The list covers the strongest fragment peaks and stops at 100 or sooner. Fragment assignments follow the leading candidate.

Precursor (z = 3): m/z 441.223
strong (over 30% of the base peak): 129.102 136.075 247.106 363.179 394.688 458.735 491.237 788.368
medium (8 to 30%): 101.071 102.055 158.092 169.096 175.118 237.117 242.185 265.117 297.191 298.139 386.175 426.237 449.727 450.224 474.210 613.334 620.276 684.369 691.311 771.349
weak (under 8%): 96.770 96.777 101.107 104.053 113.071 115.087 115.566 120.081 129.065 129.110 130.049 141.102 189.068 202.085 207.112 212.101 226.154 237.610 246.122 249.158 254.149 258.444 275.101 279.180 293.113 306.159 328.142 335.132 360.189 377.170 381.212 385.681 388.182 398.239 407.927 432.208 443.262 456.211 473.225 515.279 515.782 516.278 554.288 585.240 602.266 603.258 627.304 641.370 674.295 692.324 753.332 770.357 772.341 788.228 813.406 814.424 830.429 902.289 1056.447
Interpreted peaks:
y1+ +R 175.12
y2+ +M 306.16
y3+ +G 363.18
y4+ +Q 491.24
y4++ 246.12
y5+ +E 620.28
y6+ +A 691.31
y7+ +P 788.37
y7++ 394.69
y8++ +K 458.74
y9++ +I 515.28
b2+ +EY 293.11
y1-NH3+ 158.09
y4-H2O+ 473.23
y4-NH3+ 474.21
y4-NH3++ 237.61
y5-H2O+ 602.27
y5-NH3+ 603.26
y6-NH3+ 674.30
y7-H2O+ 770.36
y7-NH3+ 771.35
y7-H2O++ 385.68
y7-NH3++ 386.18
y8-H2O++ 449.73
y8-NH3++ 450.22
b2-H2O+ 275.10
b3-H2O+ 388.18
b4-H2O+ 516.28
b5-H2O+ 613.33
b6-H2O+ 684.37
b7-H2O+ 813.41
a1+ 102.06
a2+ 265.12
int. PA-CO 141.10
int. PA 169.10
int. GM 189.07
int. KP 226.15
int. IK 242.19
int. KPA 297.19
int. PAE 298.14
Imm-Q 101.07
Imm-K 101.11
Imm-M 104.05
Imm-Y 136.08
y9++ isotope 515.78
Peptide matches:
#1 EYIKPAEQGMR (99%)
Formula: C57H92N16O18S; Explained intensity: 69%; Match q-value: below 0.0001; Measured neutral mass: 1320.647 Da

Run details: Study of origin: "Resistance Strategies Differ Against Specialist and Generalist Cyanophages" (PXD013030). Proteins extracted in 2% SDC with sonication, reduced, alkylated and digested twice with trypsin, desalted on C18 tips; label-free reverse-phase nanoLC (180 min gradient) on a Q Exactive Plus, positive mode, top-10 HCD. Sample conditions: organism: Synechococcus; treatment: cyanophage infection. Digestion protease: trypsin. The technique used to fragment the peptides was HCD.